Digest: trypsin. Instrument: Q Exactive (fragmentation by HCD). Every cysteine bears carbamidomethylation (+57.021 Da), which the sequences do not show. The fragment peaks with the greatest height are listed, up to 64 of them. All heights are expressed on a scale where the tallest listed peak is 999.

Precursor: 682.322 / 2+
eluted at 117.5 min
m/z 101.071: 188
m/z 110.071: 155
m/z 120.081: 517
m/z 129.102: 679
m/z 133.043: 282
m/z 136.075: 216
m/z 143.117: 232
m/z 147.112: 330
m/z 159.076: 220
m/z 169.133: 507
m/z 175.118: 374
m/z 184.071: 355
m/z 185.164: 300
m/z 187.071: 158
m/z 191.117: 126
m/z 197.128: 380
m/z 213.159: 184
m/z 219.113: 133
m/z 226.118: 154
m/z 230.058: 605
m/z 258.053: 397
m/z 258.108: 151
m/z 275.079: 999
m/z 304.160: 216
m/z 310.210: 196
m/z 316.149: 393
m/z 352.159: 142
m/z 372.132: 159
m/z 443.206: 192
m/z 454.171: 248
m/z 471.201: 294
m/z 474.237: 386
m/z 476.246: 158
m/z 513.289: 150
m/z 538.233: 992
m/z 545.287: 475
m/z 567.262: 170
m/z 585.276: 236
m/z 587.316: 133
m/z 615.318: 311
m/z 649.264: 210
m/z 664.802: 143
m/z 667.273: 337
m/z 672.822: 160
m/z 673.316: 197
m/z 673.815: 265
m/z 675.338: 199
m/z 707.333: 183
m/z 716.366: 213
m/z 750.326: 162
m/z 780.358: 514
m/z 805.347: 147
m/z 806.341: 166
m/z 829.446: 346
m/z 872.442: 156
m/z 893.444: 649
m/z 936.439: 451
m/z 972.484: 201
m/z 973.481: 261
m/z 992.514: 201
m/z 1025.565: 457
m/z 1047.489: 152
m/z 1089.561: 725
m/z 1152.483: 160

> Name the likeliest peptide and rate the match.
CNPVLLEPM(ox)M(ox)K
ID confidence: very high

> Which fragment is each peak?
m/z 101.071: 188 ?
m/z 110.071: 155 ?
m/z 120.081: 517 ?
m/z 129.102: 679 y1-H2O
m/z 133.043: 282 a1
m/z 136.075: 216 ?
m/z 143.117: 232 ?
m/z 147.112: 330 y1
m/z 159.076: 220 ?
m/z 169.133: 507 ?
m/z 175.118: 374 ?
m/z 184.071: 355 ?
m/z 185.164: 300 ?
m/z 187.071: 158 ?
m/z 191.117: 126 ?
m/z 197.128: 380 ?
m/z 213.159: 184 ?
m/z 219.113: 133 ?
m/z 226.118: 154 ?
m/z 230.058: 605 ?
m/z 258.053: 397 b2-NH3
m/z 258.108: 151 ?
m/z 275.079: 999 b2
m/z 304.160: 216 ?
m/z 310.210: 196 internal PVL
m/z 316.149: 393 ?
m/z 352.159: 142 ?
m/z 372.132: 159 b3
m/z 443.206: 192 a4
m/z 454.171: 248 b4-NH3
m/z 471.201: 294 b4
m/z 474.237: 386 y4-CH4SO
m/z 476.246: 158 ?
m/z 513.289: 150 y9-CH4SO++
m/z 538.233: 992 y4
m/z 545.287: 475 y9++
m/z 567.262: 170 b5-NH3
m/z 585.276: 236 ?
m/z 587.316: 133 ?
m/z 615.318: 311 ?
m/z 649.264: 210 y5-H2O
m/z 664.802: 143 ?
m/z 667.273: 337 y5
m/z 672.822: 160 ?
m/z 673.316: 197 precursor-H2O++
m/z 673.815: 265 precursor-H2O++ isotope
m/z 675.338: 199 ?
m/z 707.333: 183 ?
m/z 716.366: 213 y6-CH4SO
m/z 750.326: 162 ?
m/z 780.358: 514 y6
m/z 805.347: 147 ?
m/z 806.341: 166 ?
m/z 829.446: 346 y7-CH4SO
m/z 872.442: 156 ?
m/z 893.444: 649 y7
m/z 936.439: 451 ?
m/z 972.484: 201 ?
m/z 973.481: 261 ?
m/z 992.514: 201 y8
m/z 1025.565: 457 y9-CH4SO
m/z 1047.489: 152 ?
m/z 1089.561: 725 y9
m/z 1152.483: 160 ?

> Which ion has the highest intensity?
For m/z 275.079, the assignment is b2: the first 2 residues (CN), charge 1+.

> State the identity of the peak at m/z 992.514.
m/z 992.514 is assigned as y8, that is, the last 8 residues (VLLEPMMK), charge 1+.

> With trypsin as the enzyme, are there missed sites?
No missed sites.